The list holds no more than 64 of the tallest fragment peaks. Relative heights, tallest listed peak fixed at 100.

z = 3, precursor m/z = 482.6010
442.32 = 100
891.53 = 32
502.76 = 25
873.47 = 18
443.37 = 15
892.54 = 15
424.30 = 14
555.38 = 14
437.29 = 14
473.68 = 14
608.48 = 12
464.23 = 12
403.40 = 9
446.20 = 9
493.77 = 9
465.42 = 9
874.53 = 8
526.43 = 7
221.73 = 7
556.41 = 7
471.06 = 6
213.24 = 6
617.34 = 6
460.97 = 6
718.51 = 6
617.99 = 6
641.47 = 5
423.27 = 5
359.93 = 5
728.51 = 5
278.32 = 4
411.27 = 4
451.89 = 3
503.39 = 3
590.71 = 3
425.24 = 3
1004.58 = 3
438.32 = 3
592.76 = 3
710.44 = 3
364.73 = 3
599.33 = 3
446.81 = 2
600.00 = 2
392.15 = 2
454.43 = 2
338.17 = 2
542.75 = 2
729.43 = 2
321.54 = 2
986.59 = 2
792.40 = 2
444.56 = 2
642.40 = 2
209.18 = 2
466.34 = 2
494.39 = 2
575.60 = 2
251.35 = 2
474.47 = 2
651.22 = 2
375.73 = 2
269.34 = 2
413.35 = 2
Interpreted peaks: y4 (442.32), y4(2+) (221.73), y5 (555.38), y5(2+) (278.32), y6 (718.51), y6(2+) (359.93), y7(2+) (403.40), y8(2+) (460.97), y11(2+) (617.34), b2 (213.24), b4 (413.35), b5 (526.43), b7 (728.51), b7(2+) (364.73), b8 (891.53), b8(2+) (446.20), b9 (1004.58), b9(2+) (502.76), y4-18 (424.30), y11-18(2+) (608.48), b7-18 (710.44), b8-18 (873.47), b8-18(2+) (437.29), b9-18(2+) (493.77), y4-18 M+1 (425.24), y4 M+1 (443.37), y5 M+1 (556.41), b7 M+1 (729.43), b8-18 M+1 (874.53), b8 M+1 (892.54)
Leading candidate: LVEALDSYIPTPK
Match probability: 0.99
Mass error: -0.1 ppm
Share of listed intensity explained: 76%
Bond coverage: 7 of 12
Neutral mass: 1444.781 Da
Order not shown by the fragments: L1-V2, E3-A4, P10-K13

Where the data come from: Organisms in this study: Bathymodiolus thermophilus and Bathymodiolus azoricus. The sample: material: gill tissue. Protease: trypsin. Fragment m/z values are accurate only to about 0.5.